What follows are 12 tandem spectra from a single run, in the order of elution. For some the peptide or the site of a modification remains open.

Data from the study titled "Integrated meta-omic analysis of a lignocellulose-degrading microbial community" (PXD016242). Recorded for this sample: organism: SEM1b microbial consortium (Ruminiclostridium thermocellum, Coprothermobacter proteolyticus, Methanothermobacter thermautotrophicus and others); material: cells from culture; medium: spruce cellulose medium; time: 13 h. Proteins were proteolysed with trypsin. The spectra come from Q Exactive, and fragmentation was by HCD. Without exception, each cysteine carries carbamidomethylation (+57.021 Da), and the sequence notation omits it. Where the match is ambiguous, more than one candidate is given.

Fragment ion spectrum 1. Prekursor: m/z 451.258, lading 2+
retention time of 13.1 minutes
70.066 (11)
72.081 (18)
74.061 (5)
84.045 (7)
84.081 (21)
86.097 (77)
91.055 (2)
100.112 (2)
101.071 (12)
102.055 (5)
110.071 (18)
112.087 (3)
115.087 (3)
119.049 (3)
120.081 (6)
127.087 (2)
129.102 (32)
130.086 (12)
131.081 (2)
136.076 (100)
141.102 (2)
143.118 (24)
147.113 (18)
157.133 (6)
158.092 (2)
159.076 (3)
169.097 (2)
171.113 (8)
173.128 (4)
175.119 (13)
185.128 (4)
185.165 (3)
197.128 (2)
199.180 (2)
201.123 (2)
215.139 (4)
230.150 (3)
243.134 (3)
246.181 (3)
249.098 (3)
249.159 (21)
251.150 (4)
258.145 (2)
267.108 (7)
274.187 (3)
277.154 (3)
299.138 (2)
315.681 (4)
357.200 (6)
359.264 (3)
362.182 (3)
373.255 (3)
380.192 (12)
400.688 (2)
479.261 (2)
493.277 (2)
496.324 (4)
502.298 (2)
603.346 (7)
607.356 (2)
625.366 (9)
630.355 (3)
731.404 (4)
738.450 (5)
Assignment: GLQTEVVR, 90%
Residues the ladder does not order: G1-L2
Identified fragments: [(175.12, "y1+"), (274.19, "y2+"), (373.26, "y3+"), (502.30, "y4+"), (603.35, "y5+"), (731.40, "y6+"), (171.11, "b2+"), (158.09, "y1-NH3+"), (357.20, "y6-H2O++"), (143.12, "a2+"), (72.08, "immonium V"), (74.06, "immonium T"), (84.05, "immonium E-H2O"), (86.10, "immonium L/I"), (101.07, "immonium Q"), (102.06, "immonium E"), (112.09, "immonium R-NH3")]

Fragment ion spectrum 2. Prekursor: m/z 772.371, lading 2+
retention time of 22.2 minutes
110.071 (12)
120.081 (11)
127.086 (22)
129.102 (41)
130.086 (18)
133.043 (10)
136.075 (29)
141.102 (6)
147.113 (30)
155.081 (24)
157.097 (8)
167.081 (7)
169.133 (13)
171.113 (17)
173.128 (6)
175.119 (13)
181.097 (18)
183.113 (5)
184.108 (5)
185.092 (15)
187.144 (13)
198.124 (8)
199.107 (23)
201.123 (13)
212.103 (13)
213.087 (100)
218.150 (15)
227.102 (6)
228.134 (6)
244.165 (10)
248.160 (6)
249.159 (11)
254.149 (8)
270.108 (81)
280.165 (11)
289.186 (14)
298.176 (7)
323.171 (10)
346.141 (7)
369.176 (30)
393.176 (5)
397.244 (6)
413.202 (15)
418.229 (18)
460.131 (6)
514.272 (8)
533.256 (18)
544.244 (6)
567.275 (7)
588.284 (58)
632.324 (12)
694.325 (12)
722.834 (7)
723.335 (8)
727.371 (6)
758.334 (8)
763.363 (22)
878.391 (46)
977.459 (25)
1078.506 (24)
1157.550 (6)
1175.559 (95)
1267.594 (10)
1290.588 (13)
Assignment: IYGSGNYLEGVTDR, 40%; else SVMFGIDVVM(+15.99)DDAK isolated at M+1, 5%
Different peptides fit this precursor.
Identified fragments under the best match: [(175.12, "y1+"), (1267.59, "y12+"), (249.16, "a2+"), (763.36, "precursor-H2O++"), (136.08, "immonium Y")]

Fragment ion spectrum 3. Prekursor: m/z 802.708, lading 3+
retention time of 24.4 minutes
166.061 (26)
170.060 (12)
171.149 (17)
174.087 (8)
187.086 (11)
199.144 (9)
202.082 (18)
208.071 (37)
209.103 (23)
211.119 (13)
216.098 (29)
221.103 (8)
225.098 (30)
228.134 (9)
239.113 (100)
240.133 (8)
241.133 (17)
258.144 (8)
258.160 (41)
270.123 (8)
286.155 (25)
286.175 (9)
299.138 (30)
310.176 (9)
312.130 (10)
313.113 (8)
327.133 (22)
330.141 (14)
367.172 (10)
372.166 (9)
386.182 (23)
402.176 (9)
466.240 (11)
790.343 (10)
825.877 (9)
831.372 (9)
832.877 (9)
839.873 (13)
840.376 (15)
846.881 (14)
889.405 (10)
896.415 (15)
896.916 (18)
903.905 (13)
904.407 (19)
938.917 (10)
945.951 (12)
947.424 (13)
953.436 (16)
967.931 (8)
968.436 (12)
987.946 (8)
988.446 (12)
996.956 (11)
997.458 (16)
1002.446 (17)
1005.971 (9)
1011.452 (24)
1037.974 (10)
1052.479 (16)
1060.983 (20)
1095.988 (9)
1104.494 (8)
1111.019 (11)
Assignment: no peptide assigned

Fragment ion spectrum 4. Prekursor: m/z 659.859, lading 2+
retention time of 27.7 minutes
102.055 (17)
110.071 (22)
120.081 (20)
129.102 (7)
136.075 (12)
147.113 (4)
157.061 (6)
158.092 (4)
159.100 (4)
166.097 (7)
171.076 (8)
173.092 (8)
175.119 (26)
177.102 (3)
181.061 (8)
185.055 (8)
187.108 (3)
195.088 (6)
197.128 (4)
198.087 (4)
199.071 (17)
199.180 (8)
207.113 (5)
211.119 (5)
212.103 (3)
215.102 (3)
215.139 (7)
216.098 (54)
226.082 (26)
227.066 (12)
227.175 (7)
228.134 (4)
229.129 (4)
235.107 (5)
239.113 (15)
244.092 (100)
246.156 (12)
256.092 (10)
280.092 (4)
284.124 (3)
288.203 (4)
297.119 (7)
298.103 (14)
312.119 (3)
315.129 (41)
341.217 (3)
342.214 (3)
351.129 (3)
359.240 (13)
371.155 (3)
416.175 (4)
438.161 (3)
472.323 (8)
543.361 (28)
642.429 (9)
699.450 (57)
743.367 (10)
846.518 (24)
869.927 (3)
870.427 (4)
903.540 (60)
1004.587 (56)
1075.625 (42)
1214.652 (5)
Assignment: no reliable match

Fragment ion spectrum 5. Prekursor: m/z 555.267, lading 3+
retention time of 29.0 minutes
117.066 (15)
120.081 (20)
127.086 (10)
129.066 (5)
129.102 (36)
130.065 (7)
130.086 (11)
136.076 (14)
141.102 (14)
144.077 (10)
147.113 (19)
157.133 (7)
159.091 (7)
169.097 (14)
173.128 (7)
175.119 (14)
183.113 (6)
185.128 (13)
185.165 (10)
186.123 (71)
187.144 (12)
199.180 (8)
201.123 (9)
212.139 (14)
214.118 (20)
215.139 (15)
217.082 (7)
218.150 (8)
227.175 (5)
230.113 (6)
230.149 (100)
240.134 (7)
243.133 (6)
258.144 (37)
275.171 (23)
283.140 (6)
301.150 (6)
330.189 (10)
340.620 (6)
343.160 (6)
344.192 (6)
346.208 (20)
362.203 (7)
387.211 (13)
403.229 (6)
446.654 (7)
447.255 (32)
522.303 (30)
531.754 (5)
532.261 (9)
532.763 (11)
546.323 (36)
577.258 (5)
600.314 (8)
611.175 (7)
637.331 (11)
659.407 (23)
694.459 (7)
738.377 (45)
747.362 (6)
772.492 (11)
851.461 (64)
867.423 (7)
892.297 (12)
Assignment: no confident match

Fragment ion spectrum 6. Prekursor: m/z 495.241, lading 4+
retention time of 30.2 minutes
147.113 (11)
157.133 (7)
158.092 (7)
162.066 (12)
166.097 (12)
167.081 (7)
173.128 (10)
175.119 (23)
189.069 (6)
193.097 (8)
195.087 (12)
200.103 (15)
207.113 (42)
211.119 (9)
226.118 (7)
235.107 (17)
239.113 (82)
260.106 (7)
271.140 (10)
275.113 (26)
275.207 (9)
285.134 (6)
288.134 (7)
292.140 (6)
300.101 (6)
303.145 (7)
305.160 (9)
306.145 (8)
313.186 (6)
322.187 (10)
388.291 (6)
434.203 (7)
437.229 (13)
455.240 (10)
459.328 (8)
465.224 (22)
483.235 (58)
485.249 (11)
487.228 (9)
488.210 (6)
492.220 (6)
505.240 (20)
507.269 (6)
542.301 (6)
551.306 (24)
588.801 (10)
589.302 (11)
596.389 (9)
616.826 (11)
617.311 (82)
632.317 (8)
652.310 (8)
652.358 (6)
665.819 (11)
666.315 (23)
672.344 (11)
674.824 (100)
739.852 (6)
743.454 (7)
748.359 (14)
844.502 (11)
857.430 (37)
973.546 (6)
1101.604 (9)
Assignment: unassigned

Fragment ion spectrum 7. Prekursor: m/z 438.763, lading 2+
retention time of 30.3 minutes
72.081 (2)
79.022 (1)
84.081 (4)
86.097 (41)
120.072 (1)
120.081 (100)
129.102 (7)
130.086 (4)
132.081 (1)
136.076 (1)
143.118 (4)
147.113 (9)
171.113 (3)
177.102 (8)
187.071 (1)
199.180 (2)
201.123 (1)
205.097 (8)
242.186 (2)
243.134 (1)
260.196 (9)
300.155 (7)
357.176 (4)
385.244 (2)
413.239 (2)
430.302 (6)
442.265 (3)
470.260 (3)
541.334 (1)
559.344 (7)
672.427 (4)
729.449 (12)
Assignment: FGLGLEIK, 90%
Residues the ladder does not order: G4-E6
Identified fragments: [(147.11, "y1+"), (260.20, "y2+"), (559.34, "y5+"), (672.43, "y6+"), (729.45, "y7+"), (205.10, "b2+"), (129.10, "y1-H2O+"), (130.09, "y1-NH3+"), (242.19, "y2-H2O+"), (541.33, "y5-H2O+"), (177.10, "a2+"), (143.12, "int(GL-CO)"), (171.11, "int(GL)"), (243.13, "int(LE)"), (300.16, "int(GLE)"), (413.24, "int(LGLE)"), (84.08, "immonium K-NH3"), (86.10, "immonium L/I"), (120.08, "immonium F")]

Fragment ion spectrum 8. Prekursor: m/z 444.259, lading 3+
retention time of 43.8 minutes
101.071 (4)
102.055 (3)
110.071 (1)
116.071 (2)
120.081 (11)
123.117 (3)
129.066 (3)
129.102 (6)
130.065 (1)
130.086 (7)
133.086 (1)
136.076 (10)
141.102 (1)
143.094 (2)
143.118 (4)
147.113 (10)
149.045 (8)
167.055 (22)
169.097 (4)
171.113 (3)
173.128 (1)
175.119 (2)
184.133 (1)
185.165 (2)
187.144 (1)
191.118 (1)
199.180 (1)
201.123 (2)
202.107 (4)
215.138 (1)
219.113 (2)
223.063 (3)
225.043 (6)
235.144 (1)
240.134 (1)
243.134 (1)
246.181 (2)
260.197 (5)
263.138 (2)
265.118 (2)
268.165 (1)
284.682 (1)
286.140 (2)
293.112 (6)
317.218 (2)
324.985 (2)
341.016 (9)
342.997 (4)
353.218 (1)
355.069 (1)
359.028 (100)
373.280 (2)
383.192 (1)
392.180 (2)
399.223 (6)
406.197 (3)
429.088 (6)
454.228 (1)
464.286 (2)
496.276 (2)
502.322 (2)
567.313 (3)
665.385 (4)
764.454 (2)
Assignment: unknown

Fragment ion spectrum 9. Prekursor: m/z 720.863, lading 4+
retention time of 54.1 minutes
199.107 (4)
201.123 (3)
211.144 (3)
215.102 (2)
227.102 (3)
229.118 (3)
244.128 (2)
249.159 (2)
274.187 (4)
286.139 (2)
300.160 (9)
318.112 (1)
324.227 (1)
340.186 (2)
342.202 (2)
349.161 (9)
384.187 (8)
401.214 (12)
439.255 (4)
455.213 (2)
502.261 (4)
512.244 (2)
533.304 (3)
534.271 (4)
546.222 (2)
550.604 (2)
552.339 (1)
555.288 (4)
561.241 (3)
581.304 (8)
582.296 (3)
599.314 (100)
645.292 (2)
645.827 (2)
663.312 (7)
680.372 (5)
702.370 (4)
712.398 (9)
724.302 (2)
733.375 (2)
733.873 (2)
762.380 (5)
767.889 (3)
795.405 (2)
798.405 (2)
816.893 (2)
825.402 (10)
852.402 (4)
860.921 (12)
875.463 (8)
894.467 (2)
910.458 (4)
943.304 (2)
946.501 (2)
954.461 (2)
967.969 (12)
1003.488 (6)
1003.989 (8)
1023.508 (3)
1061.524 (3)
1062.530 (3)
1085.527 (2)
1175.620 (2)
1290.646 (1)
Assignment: no reliable match

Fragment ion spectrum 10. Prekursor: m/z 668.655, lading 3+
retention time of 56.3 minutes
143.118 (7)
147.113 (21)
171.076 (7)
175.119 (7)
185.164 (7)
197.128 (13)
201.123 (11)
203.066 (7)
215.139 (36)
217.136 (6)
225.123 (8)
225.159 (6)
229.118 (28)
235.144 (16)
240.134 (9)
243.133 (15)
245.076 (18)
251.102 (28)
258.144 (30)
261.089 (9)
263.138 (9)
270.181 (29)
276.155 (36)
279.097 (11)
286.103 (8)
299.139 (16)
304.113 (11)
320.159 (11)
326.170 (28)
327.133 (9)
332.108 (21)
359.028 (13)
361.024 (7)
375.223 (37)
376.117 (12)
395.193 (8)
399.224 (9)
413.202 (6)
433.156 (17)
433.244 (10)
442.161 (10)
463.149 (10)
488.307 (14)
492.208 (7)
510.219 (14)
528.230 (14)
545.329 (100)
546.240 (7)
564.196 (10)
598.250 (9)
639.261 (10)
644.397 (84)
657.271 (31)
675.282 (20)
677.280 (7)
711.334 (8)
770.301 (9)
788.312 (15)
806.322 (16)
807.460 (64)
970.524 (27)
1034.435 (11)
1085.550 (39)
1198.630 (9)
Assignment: unassigned

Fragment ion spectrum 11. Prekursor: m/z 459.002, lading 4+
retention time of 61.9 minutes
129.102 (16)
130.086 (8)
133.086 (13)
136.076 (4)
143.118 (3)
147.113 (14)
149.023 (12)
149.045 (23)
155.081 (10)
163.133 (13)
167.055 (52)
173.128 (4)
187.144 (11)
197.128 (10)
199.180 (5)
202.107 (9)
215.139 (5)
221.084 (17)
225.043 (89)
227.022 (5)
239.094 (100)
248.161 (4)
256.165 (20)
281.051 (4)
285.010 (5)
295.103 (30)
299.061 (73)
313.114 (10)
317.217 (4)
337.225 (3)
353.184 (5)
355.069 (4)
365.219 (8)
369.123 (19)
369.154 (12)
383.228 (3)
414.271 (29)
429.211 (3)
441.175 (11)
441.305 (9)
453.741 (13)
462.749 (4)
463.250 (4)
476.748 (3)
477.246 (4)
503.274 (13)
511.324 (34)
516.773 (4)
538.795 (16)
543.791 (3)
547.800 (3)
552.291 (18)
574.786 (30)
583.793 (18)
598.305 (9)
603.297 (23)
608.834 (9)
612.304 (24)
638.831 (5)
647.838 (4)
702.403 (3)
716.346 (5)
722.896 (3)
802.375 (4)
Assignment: unassigned

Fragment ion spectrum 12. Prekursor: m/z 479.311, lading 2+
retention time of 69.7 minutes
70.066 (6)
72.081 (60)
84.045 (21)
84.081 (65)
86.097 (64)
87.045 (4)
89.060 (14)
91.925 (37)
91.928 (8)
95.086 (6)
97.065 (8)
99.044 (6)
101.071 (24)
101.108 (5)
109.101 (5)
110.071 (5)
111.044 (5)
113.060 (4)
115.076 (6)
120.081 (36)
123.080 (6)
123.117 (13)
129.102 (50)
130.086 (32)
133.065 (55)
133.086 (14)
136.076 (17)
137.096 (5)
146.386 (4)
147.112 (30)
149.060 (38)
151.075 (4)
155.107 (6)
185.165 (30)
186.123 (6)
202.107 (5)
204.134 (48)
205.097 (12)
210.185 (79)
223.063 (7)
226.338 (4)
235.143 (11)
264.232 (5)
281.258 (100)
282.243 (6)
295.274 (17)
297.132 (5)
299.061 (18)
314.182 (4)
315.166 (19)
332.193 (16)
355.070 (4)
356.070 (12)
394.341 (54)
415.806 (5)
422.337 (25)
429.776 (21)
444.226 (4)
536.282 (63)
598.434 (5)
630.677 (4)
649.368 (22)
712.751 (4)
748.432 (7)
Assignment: unassigned